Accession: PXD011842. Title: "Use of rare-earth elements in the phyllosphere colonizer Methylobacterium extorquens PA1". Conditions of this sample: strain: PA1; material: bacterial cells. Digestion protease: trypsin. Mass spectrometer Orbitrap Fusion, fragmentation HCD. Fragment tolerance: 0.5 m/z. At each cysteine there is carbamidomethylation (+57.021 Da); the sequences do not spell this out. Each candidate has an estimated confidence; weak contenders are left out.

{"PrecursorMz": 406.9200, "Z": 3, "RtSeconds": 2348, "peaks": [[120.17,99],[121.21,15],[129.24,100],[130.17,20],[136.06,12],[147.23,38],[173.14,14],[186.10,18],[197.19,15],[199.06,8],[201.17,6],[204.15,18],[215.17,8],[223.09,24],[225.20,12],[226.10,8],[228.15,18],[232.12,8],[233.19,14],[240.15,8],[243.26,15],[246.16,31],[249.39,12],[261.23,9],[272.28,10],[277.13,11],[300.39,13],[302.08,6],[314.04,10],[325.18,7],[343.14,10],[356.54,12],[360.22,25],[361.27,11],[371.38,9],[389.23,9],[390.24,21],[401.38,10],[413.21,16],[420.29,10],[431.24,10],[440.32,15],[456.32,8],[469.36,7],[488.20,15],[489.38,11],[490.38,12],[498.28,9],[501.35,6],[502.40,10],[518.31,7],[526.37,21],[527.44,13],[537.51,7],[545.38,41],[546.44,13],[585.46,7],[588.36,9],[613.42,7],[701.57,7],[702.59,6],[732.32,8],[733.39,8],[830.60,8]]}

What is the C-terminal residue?
K, that is, lysine.

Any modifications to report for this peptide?
No, nothing to report.

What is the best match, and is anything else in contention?
KLFELVKDVK
Conf.: 99%

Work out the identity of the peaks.
- immonium F, 120.17
- y1-H2O, 129.24
- y1, 147.23
- b2-NH3, 225.20
- y2-H2O, 228.15
- y2, 246.16
- b3, 389.23
- b4-NH3, 501.35
- b4, 518.31
- y5, 588.36
- b5-H2O, 613.42
- y6, 701.57
- y7, 830.60

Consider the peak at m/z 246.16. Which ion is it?
You are looking at y2 at m/z 246.16, which corresponds to the last 2 residues (VK), charge 1+.

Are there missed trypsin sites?
Yes: after K1 and K7 (2 in all).

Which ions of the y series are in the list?
y1, y2, y5, y6 and y7.

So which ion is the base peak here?
m/z 129.24, ion y1-H2O, the last residue (K), charge 1+ after loss of water.